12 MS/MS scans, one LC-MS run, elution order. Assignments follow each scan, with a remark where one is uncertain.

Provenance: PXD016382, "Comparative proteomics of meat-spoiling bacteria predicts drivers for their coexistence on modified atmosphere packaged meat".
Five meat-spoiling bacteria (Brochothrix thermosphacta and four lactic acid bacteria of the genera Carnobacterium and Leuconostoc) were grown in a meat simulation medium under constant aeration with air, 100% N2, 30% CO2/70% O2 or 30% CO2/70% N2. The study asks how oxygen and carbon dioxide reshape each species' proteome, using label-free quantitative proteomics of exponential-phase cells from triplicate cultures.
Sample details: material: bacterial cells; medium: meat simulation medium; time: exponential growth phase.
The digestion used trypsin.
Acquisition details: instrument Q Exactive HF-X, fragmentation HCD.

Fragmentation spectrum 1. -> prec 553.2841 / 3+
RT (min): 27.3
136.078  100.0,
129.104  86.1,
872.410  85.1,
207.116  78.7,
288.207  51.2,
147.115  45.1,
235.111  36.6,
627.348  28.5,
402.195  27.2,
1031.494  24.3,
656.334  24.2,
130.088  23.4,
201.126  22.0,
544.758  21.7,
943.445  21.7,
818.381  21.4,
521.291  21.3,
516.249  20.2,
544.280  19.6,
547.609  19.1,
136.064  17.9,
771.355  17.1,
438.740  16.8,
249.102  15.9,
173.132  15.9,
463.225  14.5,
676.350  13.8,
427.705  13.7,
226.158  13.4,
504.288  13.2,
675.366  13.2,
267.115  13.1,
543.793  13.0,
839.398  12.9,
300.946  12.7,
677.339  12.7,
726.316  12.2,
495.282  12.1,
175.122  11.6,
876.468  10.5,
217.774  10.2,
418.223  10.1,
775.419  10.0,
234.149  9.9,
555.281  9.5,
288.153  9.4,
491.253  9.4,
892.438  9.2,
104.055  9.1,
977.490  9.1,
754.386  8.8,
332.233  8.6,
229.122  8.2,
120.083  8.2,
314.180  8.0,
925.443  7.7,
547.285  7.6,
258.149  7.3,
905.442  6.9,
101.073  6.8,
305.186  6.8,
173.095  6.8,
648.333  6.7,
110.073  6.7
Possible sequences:
* MRNPKPQEWQSEK (90%)
Modified residues: none; Formula: C71H112N22O22S; Protein: Anaerobic ribonucleoside-triphosphate reductase-activating protein (nrdG, A0AAW9K8H6); Residues: 1-13
What each peak is:
y1+ 147.12
y4+ 491.25
y5+ 677.34
y8+ 1031.49
y8++ 516.25
b2+ 288.15
b3+ 402.20
b5+ 627.35
b5++ 314.18
b10++ 648.33
y1-H2O+ 129.10
y1-NH3+ 130.09
y2-H2O+ 258.15
y3-H2O++ 173.10
b7-NH3++ 418.22
precursor-H2O+++ 547.29
precursor-NH3+++ 547.61
Q immonium 101.07
M immonium 104.06
Probably mixed in: YATDTSYASK/2 at m/z 553.76, with y2+ 234.15, b2+ 235.11, y3+ 305.19, y5+ 555.28, y6+ 656.33, y8+ 872.41, y9+ 943.45

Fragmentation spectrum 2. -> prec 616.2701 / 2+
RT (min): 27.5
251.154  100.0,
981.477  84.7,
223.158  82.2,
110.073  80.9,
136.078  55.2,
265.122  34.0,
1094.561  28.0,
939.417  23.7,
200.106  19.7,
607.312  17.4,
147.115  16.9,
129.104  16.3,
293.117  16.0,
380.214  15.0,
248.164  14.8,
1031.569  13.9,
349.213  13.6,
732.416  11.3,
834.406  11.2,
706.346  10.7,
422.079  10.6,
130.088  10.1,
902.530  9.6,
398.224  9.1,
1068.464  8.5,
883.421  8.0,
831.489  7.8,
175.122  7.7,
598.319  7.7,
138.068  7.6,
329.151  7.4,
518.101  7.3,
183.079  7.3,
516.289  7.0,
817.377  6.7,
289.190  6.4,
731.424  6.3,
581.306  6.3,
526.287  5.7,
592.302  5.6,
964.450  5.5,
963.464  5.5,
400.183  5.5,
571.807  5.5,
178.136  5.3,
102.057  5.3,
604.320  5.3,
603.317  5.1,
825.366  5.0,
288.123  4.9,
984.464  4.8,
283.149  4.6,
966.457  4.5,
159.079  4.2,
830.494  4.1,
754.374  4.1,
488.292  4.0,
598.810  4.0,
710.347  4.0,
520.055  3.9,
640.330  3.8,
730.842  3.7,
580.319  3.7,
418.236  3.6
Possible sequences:
* YENDEYEAAK (99%)
Modified residues: none; Formula: C53H74N12O22; Protein: Stage 0 sporulation family protein (RAK27_12015, A0AAW9K0I5); Residues: 207-216
What each peak is:
y1+ 147.12
y3+ 289.19
y4+ 418.24
y5+ 581.31
y6+ 710.35
y7+ 825.37
y8+ 939.42
y9+ 1068.46
b2+ 293.12
y1-H2O+ 129.10
y1-NH3+ 130.09
a2+ 265.12
E immonium 102.06
Y immonium 136.08
Probably mixed in: HLFQNNETTK/2 at m/z 616.32, with y2+ 248.16, b2+ 251.15, y3+ 349.21, b3+ 398.22, b4+ 526.29, y5+ 592.30, b5+ 640.33, y6+ 706.35, b6+ 754.37, y7+ 834.41, b7+ 883.42, y8+ 981.48, b8+ 984.46, y9+ 1094.56

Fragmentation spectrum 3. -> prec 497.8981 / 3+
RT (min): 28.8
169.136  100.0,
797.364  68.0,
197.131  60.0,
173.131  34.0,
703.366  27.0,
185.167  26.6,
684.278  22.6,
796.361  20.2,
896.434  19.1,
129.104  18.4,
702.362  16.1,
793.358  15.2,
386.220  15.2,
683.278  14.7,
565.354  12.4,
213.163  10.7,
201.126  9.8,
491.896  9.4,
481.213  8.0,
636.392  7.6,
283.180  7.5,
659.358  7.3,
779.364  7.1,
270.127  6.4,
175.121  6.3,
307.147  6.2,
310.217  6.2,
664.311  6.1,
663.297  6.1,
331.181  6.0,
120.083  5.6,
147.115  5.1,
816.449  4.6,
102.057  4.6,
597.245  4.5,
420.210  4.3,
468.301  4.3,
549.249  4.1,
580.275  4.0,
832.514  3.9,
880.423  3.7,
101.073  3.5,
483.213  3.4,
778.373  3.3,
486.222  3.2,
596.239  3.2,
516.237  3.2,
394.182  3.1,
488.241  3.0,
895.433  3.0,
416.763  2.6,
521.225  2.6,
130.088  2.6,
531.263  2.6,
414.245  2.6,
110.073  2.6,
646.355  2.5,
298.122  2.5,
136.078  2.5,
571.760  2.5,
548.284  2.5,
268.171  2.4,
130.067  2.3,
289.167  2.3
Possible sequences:
* QWEQEKNEMNR (90%)
Modified residues: none; Formula: C61H94N20O22S; Protein: Arginine deiminase family protein (RAK27_03465, A0AAW9K1S5); Residues: 65-75
What each peak is:
y1+ 175.12
y2+ 289.17
y3+ 420.21
y4+ 549.25
y5+ 663.30
y8-NH3++ 516.24
y9-H2O++ 580.28
b2-NH3+ 298.12
b5-H2O+ 683.28
b5-NH3+ 684.28
a1+ 101.07
precursor-H2O+++ 491.90
E immonium 102.06
Probably mixed in: RSGETKPVAPPVPR/3 at m/z 497.63, with y4+ 468.30, b5+ 531.26, y5+ 565.35, y6+ 636.39, b6+ 659.36, y8+ 832.51

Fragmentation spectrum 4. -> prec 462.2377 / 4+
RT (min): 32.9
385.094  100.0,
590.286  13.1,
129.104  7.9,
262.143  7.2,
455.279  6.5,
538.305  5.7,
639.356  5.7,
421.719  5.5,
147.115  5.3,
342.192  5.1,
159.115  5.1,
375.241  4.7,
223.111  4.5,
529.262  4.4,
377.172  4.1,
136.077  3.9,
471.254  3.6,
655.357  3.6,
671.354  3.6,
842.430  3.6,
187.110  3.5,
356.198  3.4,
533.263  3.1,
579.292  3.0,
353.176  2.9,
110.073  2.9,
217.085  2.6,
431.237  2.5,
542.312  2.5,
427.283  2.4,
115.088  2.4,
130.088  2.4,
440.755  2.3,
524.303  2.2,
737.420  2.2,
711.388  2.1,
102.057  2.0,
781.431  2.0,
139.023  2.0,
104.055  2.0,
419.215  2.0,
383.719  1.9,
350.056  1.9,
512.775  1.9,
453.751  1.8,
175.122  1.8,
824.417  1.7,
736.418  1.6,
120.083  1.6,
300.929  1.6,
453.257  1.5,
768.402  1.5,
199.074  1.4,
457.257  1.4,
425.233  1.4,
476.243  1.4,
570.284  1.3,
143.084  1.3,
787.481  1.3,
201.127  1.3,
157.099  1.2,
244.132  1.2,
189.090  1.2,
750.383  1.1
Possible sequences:
* KTTHTAAMVTDVGGVDDK (99%)
Modified residues: none; Formula: C76H128N22O29S; Protein: BMP family protein (RAK27_06530, A0AAW9JUP6); Residues: 39-56
What each peak is:
y1+ 147.12
y2+ 262.14
y3+ 377.17
y3++ 189.09
y4+ 476.24
y5+ 533.26
y6+ 590.29
b7+ 711.39
b7++ 356.20
b8+ 842.43
b8++ 421.72
b9++ 471.25
b11++ 579.29
y1-H2O+ 129.10
y1-NH3+ 130.09
y2-H2O+ 244.13
b3-H2O++ 157.10
b8-H2O+ 824.42
b10-H2O++ 512.78
b11-H2O++ 570.28
M immonium 104.06
H immonium 110.07

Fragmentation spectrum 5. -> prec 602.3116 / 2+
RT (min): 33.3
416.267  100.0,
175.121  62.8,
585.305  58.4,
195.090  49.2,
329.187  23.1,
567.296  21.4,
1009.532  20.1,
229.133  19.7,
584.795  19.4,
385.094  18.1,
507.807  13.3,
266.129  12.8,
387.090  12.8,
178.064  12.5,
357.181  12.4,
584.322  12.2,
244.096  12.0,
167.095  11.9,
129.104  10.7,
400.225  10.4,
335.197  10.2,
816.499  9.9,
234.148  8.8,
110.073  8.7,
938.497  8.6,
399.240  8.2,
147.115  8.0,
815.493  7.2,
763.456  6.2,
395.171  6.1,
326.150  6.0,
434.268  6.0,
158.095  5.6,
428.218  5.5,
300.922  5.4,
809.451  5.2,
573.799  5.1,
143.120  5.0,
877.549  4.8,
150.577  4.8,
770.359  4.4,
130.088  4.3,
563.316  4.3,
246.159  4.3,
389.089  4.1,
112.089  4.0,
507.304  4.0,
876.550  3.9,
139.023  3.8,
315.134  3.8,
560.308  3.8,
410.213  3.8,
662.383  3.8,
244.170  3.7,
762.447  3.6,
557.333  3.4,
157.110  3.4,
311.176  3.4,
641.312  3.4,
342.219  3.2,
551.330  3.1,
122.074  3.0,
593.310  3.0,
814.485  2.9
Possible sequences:
* GHAEFVEVTSK (99%)
Modified residues: none; Formula: C53H82N14O18; Protein: Transporter substrate-binding domain-containing protein (RAK27_00100, A0AAW9JKJ9); Residues: 85-95
What each peak is:
y1+ 147.12
y2+ 234.15
y3+ 335.20
y4+ 434.27
y5+ 563.32
y6+ 662.38
y7+ 809.45
y8+ 938.50
y9+ 1009.53
y10++ 573.80
b2+ 195.09
b3+ 266.13
b4+ 395.17
b6+ 641.31
b7+ 770.36
y1-H2O+ 129.10
y1-NH3+ 130.09
a2+ 167.10
precursor-H2O++ 593.31
H immonium 110.07

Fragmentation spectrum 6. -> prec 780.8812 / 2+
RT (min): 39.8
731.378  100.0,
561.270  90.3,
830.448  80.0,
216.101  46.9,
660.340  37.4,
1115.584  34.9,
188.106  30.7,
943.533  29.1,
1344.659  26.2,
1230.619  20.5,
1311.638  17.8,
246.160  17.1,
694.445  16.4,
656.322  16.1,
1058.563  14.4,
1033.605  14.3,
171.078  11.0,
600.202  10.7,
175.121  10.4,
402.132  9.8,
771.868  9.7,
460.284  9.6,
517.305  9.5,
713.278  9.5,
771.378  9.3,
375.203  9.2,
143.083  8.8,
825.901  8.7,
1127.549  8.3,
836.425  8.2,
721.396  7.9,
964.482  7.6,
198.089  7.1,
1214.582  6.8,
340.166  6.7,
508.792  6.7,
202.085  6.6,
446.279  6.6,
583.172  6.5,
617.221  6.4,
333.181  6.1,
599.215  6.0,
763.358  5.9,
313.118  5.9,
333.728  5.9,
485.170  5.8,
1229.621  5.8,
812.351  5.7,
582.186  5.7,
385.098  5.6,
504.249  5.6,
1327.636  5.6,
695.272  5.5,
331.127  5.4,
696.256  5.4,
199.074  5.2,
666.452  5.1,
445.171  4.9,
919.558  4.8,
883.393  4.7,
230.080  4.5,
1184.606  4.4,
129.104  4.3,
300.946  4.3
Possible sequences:
* NSEDEIHTLFEAR (90%)
Modified residues: none; Formula: C66H101N19O25; Protein: Shikimate kinase (aroK, A0A1D2KQ33); Residues: 129-141
What each peak is:
y1+ 175.12
y2+ 246.16
y3+ 375.20
y9+ 1115.58
y10+ 1230.62
b2+ 202.09
b3+ 331.13
b3-H2O+ 313.12
precursor-H2O++ 771.87

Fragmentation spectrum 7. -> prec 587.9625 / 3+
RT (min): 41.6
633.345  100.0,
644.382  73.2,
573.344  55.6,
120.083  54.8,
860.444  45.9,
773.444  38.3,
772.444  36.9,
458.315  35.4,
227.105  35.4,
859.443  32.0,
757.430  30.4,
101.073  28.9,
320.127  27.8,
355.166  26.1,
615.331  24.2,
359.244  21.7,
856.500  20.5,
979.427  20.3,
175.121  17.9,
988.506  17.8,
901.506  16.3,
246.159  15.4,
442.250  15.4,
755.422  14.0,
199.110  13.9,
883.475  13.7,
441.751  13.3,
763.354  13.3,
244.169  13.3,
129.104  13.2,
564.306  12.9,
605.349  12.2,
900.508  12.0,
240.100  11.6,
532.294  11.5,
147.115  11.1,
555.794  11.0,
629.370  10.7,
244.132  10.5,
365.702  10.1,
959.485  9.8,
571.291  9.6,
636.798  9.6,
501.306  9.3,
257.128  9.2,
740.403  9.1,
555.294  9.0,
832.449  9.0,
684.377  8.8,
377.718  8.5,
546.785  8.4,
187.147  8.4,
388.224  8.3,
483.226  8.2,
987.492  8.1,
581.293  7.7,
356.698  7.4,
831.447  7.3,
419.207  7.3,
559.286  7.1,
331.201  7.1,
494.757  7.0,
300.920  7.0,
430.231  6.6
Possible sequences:
* EKANQIVSEAEEEASK (90%)
Modified residues: none; Formula: C72H120N20O31; Protein: Endonuclease MutS2 (mutS2, A0AAW9JPK1); Residues: 573-588
What each peak is:
y1+ 147.12
y7+ 763.35
y9+ 979.43
b5+ 571.29
b6+ 684.38
y1-H2O+ 129.10
Q immonium 101.07
Probably mixed in: FRDLTPEQQADVIAR/3 at m/z 586.98, with y1+ 175.12, y2+ 246.16, y3+ 359.24, b3+ 419.21, y4+ 458.32, b4+ 532.29, y5+ 573.34, b5+ 633.35, y6+ 644.38, y7+ 772.44, b7+ 859.44

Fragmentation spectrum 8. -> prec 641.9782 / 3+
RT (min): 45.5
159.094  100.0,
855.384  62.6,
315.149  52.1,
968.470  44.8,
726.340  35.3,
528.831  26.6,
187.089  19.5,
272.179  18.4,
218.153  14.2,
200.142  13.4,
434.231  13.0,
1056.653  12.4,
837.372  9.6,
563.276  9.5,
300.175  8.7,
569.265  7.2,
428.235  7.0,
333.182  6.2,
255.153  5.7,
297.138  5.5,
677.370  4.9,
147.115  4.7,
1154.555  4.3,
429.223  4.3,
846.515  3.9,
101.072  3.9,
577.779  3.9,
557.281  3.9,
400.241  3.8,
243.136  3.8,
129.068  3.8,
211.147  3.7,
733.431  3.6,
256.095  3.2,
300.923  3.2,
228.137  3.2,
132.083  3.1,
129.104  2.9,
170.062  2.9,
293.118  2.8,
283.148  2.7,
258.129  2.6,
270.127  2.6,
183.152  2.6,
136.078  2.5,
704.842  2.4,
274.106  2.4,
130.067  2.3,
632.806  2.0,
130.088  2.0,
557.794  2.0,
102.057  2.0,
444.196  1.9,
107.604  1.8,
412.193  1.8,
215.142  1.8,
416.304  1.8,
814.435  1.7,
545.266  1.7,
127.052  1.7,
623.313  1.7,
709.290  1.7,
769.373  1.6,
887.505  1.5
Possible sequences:
* GSELEYMTAQHPLYER (90%)
Modified residues: none; Formula: C84H126N22O28S; Protein: Isoleucine--tRNA ligase (ileS, A0AAW9KAK8); Residues: 288-303
What each peak is:
y5+ 677.37
y6+ 814.44
y9++ 557.79
y10++ 623.31
y11++ 704.84
y12++ 769.37
b3+ 274.11
b2-H2O+ 127.05
b3-H2O+ 256.10
Q immonium 101.07
E immonium 102.06
Y immonium 136.08
Probably mixed in: GAWLEYETDAK/2 at m/z 641.81, with b2+ 129.07, y1+ 147.12, y2+ 218.15, b3+ 315.15, y3+ 333.18, b4+ 428.24, y4+ 434.23, b5+ 557.28, y5+ 563.28, y6+ 726.34, y7+ 855.38, y8+ 968.47, y9+ 1154.56

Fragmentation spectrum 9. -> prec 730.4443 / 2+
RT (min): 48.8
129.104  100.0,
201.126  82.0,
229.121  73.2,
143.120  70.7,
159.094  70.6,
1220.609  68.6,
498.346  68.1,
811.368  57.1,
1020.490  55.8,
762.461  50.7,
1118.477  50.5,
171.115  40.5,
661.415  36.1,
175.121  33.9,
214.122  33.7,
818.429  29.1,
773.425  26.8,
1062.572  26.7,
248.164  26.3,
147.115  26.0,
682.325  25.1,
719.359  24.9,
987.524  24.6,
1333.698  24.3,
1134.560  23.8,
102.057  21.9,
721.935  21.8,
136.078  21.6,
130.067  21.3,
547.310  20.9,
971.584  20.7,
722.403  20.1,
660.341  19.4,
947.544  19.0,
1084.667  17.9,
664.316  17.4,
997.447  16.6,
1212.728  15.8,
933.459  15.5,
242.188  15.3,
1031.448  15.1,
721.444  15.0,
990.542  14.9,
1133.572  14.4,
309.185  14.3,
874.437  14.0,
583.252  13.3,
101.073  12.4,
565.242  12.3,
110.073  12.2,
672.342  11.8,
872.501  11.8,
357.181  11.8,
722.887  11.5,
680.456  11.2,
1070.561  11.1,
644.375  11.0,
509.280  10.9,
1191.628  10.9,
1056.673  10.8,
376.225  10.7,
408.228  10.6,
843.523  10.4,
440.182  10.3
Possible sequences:
* RLPLSLYQIQTK (90%)
Modified residues: none; Formula: C67H114N18O18
What each peak is:
y1+ 147.12
y2+ 248.16
y3+ 376.23
b6+ 680.46
b7+ 843.52
b8+ 971.58
b9+ 1084.67
b10+ 1212.73
y1-H2O+ 129.10
a9+ 1056.67
precursor-H2O++ 721.44
precursor-NH3++ 721.94
Q immonium 101.07
Y immonium 136.08
Probably mixed in: KLSISDVGDMIQR/2 at m/z 731.40, with y1+ 175.12, b2+ 242.19, y4+ 547.31, b6+ 644.38, y6+ 719.36, y7+ 818.43, y8+ 933.46, y9+ 1020.49, y10+ 1133.57, y11+ 1220.61, y12+ 1333.70

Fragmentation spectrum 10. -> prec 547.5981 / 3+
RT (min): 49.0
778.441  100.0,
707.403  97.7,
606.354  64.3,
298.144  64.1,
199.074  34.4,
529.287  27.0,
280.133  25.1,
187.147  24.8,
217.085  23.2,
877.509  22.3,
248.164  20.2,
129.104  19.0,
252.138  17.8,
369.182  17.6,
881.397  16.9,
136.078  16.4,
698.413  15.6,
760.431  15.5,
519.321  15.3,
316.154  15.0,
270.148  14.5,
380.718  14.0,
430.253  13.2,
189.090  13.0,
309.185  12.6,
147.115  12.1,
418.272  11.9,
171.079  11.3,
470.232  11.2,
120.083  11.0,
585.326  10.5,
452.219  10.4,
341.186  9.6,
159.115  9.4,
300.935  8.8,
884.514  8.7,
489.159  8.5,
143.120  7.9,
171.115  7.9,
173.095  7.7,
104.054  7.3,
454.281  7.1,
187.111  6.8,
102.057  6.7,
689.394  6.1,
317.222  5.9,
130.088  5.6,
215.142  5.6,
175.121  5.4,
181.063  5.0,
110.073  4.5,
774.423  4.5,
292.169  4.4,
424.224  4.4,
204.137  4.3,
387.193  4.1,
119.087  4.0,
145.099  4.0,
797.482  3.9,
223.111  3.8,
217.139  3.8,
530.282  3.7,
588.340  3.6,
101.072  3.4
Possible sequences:
* MNNM[+15.9949]SYSVLMHGLK (80%)
* M[+15.9949]NNMSYSVLMHGLK (10%)
What each peak is (best match):
y1+ 147.12
y3+ 317.22
y3++ 159.12
y4+ 454.28
y5+ 585.33
y6+ 698.41
y7+ 797.48
y8+ 884.51
y1-H2O+ 129.10
y1-NH3+ 130.09
M immonium 104.05
H immonium 110.07
Y immonium 136.08

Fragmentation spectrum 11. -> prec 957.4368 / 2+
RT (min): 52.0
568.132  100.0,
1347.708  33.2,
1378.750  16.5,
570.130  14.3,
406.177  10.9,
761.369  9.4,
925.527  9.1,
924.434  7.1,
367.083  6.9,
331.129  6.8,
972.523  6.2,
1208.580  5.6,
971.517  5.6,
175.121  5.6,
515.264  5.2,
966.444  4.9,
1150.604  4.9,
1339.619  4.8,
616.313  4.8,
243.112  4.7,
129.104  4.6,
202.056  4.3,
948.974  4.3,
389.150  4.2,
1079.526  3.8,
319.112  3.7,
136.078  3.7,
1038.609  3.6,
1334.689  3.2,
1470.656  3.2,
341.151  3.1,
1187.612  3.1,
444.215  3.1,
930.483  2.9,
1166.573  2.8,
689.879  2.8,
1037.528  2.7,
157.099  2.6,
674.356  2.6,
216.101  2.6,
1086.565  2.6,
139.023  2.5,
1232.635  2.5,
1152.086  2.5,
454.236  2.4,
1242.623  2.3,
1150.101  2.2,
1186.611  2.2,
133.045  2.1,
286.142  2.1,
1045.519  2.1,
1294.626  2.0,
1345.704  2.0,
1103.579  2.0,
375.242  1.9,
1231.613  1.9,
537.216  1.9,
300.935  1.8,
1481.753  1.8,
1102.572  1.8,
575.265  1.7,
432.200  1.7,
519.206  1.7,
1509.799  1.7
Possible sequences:
* SQDLMMELNC[+57.0215]SESTIR (90%)
Modified residues: carbamidomethylation on C10; Formula: C75H128N22O30S3; Protein: DeoR/GlpR family DNA-binding transcription regulator (RAK27_05925, A0AAW9JUA1); Residues: 22-37
What each peak is:
y1+ 175.12
y8+ 966.44
y9+ 1079.53
y10+ 1208.58
y11+ 1339.62
y12+ 1470.66
b2+ 216.10
b3+ 331.13
b4+ 444.22
y6-H2O+ 674.36
C(cam) immonium 133.05
Probably mixed in: IGTSDFQEIYPC[+57.0215]ESLR/2 at m/z 957.96, with y3+ 375.24, y6+ 761.37, y7+ 924.43, y8+ 1037.53, y9+ 1166.57, y10+ 1294.63

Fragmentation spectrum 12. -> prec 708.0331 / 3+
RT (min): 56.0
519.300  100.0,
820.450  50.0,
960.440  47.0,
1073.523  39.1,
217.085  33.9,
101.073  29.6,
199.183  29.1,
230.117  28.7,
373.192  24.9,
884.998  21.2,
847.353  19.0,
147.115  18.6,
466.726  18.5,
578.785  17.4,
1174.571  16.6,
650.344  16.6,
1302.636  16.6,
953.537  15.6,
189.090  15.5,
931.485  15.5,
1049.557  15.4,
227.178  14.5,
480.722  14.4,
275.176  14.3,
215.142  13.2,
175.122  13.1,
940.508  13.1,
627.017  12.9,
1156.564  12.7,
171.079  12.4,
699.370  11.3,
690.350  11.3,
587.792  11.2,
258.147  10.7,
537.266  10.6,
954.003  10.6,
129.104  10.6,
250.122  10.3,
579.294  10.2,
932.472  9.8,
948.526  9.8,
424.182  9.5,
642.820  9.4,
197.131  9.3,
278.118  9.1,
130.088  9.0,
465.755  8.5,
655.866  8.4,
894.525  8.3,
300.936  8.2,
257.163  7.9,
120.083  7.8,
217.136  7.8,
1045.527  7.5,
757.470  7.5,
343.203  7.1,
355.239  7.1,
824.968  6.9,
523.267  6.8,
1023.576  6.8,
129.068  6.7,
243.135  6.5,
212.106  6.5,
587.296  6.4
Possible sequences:
* TDEESRELLTQLGMPFQK (99%)
Modified residues: none; Formula: C91H148N24O32S
What each peak is:
y1+ 147.12
y2+ 275.18
y4+ 519.30
y5+ 650.34
y7+ 820.45
y9+ 1049.56
b2+ 217.09
b7+ 847.35
b7++ 424.18
b8+ 960.44
b8++ 480.72
b9+ 1073.52
b9++ 537.27
b10+ 1174.57
b10++ 587.79
b11+ 1302.64
y1-H2O+ 129.10
y1-NH3+ 130.09
y2-H2O+ 257.16
y2-NH3+ 258.15
y8-NH3+ 931.49
b10-H2O+ 1156.56
b10-H2O++ 578.79
b11-H2O++ 642.82
a2+ 189.09
a9+ 1045.53
LT-H2O internal 197.13
LL-CO internal 199.18
TQ-H2O internal 212.11
LT internal 215.14
LL internal 227.18
TQ internal 230.12
EL internal 243.14
LTQ internal 343.20
PFQ internal 373.19
Q immonium 101.07
F immonium 120.08